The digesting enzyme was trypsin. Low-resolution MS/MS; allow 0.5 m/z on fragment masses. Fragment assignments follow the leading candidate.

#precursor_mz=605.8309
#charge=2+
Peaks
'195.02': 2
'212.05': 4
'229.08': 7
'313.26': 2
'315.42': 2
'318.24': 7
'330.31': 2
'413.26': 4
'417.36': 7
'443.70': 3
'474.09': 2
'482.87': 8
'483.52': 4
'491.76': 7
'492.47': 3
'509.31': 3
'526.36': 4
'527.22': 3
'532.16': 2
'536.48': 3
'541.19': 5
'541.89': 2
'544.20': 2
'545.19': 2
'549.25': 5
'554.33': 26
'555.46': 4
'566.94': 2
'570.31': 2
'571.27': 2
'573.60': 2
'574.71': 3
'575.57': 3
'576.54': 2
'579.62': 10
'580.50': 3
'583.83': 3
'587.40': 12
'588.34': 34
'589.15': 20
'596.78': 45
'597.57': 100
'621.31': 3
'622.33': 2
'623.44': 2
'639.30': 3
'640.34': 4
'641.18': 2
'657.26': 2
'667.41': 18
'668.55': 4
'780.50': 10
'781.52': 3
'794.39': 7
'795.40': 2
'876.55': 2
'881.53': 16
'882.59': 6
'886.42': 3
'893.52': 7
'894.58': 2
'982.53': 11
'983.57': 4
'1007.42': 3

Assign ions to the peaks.
y3: 318.24
y4: 417.36
y5: 554.33
y6: 667.41
y7: 780.50
y8: 881.53
y9: 982.53
y9 2+: 491.76
b2: 229.08
b3: 330.31
b5: 544.20
b7: 794.39
b8: 893.52
b2-NH3: 212.05
b3-NH3: 313.26
b4-H2O: 413.26
b5-H2O: 526.36
b6-H2O: 639.30
b6-NH3: 640.34
b8-NH3: 876.55
prec-H2O 2+: 596.78
y5 M+1: 555.46
b6-NH3 M+1: 641.18
y6 M+1: 668.55
y7 M+1: 781.52
b7 M+1: 795.40
y8 M+1: 882.59
b8 M+1: 894.58
y9 M+1: 983.57

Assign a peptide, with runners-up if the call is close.
NNTTLIHVNGK (prob. 99%)